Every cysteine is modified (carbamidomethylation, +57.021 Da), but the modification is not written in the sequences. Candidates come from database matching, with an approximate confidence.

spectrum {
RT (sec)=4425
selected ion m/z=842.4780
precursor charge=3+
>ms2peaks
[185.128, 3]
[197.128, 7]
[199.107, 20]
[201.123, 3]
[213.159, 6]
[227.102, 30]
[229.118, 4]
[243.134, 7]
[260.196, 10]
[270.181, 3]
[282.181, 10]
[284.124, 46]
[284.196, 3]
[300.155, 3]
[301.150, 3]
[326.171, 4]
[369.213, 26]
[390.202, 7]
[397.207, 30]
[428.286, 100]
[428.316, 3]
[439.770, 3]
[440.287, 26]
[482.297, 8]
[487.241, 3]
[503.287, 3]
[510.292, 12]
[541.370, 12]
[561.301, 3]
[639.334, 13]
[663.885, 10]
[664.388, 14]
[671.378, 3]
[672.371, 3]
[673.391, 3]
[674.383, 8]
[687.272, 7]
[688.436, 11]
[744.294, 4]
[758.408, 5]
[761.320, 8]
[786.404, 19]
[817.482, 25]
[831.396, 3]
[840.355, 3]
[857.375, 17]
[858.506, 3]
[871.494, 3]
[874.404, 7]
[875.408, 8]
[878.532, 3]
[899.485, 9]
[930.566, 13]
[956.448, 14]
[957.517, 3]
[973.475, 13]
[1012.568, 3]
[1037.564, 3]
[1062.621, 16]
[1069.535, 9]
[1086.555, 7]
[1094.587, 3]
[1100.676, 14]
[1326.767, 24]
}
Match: AAEGNNFGLVLIPEGLIEFIPAIK [likely, 75%]
Labelled peaks: y2 260.196; y4 428.286; y5 541.370; y6 688.436; y7 817.482; y8 930.566; y10 1100.676; y12 1326.767; y12++ 663.885; b8 761.320; b9 874.404; b10 973.475; b11 1086.555; b7-NH3 687.272; b8-NH3 744.294; b9-NH3 857.375; b10-NH3 956.448; b11-NH3 1069.535; int. AI 185.128; int. PE-CO 199.107; int. LV 213.159; int. PE 227.102; int. IE 243.134; int. GLV 270.181; int. IPA 282.181; int. PEG 284.124; int. GLI 284.196; int. EGL 300.155; int. IEF 390.202; int. IPEG 397.207; int. LIEF 503.287; int. PEGLI 510.292; int. PEGLIE 639.334; y12++ M+1 664.388

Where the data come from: The digest was prepared with trypsin. The mass spectrometer used was Q Exactive, with HCD as the fragmentation method.